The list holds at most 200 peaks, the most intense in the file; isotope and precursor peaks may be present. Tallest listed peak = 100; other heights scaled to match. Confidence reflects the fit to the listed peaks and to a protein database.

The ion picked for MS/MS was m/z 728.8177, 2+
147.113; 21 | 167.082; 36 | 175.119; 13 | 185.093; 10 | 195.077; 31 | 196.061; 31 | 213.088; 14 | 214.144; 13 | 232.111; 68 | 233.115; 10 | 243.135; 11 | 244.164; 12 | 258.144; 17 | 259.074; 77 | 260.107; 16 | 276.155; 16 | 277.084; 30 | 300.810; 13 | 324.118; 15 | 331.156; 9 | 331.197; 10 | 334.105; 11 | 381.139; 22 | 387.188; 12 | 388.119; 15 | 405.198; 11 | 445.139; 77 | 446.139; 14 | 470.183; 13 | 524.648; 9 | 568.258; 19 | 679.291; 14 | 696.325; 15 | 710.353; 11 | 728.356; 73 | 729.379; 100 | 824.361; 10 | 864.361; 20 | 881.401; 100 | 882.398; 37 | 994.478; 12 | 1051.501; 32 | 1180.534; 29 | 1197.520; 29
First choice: EM[+15.9949]EGLGQQYEEK 0.99
Modified residues: oxidation on M2 | Formula: C60H93N15O25S | Calculated mass: 1455.6188 Da | Mass error: +1.4 ppm | Species: Rattus norvegicus | Neutral mass: 1455.621 Da
Assignments: 147.113 = y1, 276.155 = y2, 405.198 = y3, 568.258 = y4, 696.325 = y5, 824.361 = y6, 881.401 = y7, 994.478 = y8, 1051.501 = y9, 1180.534 = y10, 277.084 = b2, 258.144 = y2-H2O, 387.188 = y3-H2O, 679.291 = y5-NH3, 864.361 = y7-NH3, 213.088 = b2-CH4SO, 259.074 = b2-H2O, 388.119 = b3-H2O, 445.139 = b4-H2O, 334.105 = M[+15.9949]EG internal, 446.139 = b4-H2O M+1, 882.398 = y7 M+1

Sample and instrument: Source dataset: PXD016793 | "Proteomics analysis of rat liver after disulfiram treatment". Sample: Rattus norvegicus. Conditions of this sample: strain: Sprague-Dawley; material: liver; treatment: disulfiram; dose: 100 mg/kg body weight; medium: standard diet; time: 12 weeks. Cleavage enzyme: trypsin. Precursors were fragmented using HCD; instrument: Q Exactive.